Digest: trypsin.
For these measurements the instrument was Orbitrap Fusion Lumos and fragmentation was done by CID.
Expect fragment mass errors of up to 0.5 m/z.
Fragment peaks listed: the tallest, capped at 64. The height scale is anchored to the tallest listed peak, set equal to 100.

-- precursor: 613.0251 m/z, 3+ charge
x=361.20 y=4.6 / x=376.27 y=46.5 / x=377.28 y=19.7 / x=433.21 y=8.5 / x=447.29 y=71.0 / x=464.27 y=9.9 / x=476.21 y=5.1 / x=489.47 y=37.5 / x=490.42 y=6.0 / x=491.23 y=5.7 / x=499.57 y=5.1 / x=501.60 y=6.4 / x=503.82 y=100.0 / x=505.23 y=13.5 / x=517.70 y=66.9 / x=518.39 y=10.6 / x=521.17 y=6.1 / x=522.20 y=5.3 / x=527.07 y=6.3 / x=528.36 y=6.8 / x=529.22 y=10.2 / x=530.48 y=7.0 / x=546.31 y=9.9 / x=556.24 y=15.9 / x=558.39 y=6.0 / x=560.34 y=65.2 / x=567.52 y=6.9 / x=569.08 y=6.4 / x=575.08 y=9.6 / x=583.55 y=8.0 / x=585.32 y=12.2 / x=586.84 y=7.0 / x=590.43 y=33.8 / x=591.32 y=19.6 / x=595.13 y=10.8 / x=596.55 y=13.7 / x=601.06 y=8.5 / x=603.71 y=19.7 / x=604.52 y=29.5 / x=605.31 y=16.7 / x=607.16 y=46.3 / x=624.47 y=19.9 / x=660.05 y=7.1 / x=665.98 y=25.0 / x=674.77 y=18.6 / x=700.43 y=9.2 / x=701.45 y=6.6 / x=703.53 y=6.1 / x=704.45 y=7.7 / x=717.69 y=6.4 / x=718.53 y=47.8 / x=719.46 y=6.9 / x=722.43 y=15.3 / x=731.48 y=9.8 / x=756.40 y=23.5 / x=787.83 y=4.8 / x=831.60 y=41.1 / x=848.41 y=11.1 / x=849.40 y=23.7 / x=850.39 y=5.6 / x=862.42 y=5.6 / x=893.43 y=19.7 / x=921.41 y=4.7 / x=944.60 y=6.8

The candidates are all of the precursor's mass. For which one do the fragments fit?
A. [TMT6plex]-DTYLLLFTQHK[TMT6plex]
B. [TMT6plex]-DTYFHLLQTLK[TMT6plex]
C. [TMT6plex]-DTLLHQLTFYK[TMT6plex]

B - [TMT6plex]-DTYFHLLQTLK[TMT6plex]. Matched b and y fragment ions: 5 for A, 14 for B and 4 for C.

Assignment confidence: secure, 99%
Labelled peaks: {"y1": 376.27, "b5^2": 447.29, "y2": 489.47, "y2 13C": 490.42, "b6^2": 503.82, "b7^2": 560.34, "y3": 590.43, "p-18^3": 607.16, "b8^2": 624.47, "b9-18^2": 665.98, "b9^2": 674.77, "y4-18": 700.43, "y4": 718.53, "y4 13C": 719.46, "b10-18^2": 722.43, "b10^2": 731.48, "b4": 756.40, "y5": 831.60, "b5": 893.43, "y6": 944.60}